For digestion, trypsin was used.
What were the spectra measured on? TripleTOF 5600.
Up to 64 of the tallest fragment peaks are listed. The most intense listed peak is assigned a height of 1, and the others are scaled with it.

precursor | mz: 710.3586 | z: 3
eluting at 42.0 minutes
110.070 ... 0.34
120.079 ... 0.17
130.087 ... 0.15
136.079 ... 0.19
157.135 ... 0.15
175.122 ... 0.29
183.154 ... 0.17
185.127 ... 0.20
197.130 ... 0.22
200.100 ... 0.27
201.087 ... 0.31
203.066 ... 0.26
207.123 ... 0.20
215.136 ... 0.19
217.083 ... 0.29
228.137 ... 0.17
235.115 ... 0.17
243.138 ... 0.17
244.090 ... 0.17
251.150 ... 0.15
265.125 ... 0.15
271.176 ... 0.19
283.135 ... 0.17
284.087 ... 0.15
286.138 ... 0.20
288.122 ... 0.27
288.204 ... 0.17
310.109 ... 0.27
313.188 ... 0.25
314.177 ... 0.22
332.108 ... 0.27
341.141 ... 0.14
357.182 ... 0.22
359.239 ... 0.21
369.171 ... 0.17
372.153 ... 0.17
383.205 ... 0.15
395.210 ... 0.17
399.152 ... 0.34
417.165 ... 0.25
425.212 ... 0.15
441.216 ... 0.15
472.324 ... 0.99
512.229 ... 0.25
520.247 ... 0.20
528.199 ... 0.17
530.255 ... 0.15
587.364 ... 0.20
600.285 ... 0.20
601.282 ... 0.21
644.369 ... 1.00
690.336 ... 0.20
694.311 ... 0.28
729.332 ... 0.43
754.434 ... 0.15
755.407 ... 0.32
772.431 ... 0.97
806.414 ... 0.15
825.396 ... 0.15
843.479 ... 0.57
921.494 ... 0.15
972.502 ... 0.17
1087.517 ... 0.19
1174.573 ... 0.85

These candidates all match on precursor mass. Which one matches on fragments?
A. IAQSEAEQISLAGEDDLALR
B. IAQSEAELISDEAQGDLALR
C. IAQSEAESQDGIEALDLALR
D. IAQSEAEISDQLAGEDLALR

(B)
b and y ions matched to peaks: 7 for A, 13 for B, 7 for C and 7 for D.

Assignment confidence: 0.99
Fragment ions: 644.369 = y6 | 472.324 = y4 | 772.431 = y7 | 1174.573 = y11 | 843.479 = y8 | 729.332 = b7 | 755.407 = y7-17 | 201.087 = int EA | 175.122 = y1 | 217.083 = int SE | 332.108 = int SDE | 203.066 = int SD | 512.229 = b5-17 | 313.188 = b3 | 314.177 = y6-17^2 | 359.239 = y3 | 185.127 = b2 | 286.138 = int GDL | 1087.517 = y10 | 271.176 = y2-17 | 372.153 = int AQGD | 288.204 = y2 | 972.502 = y9 | 825.396 = b8-17 | 754.434 = y7-18 | 157.135 = a2